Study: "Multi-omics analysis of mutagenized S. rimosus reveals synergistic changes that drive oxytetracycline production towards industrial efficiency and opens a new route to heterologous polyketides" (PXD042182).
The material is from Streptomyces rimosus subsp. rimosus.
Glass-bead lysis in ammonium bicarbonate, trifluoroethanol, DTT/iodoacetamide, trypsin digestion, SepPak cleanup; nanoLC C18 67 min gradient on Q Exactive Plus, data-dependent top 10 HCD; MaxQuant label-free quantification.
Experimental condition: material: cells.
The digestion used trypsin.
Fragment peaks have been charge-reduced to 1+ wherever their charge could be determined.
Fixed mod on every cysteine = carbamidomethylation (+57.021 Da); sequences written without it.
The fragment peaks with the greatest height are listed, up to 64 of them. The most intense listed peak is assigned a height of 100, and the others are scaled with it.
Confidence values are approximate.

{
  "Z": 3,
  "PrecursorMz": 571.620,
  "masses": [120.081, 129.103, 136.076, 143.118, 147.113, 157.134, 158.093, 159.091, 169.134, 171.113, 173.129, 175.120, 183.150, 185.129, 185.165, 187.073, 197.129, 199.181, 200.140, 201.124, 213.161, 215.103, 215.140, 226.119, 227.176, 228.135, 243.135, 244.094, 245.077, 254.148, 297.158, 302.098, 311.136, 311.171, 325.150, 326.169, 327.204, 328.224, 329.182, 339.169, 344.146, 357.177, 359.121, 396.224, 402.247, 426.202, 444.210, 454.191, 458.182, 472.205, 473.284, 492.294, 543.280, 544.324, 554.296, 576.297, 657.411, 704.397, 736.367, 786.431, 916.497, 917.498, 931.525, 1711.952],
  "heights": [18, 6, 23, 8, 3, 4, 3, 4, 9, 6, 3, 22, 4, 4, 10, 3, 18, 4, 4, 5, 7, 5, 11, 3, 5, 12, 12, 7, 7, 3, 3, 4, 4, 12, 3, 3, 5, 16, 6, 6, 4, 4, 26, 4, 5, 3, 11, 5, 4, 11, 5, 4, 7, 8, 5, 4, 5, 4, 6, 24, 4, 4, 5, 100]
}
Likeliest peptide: QAYAAYQEMLAAGVAR, 90%
Mods: none
Chemical formula: C75H117N21O23S
Theoretical neutral mass: 1711.8352 Da
Backbone bonds with an ion: 6 of 15
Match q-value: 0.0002
From protein: Flavin-dependent thymidylate synthase (thyX, A0ABY3YYY9)
Species: Streptomyces rimosus
Neutral mass: 1711.838 Da
Stretches of unproven order: Q1-Q7, E8-M9, G13-A15
Assigned peaks:
mz,ion
136.076,imm Y
158.093,y1-NH3+
175.120,y1+
402.247,y4+
473.284,y5+
544.324,y6+
657.411,y7+
917.498,y9+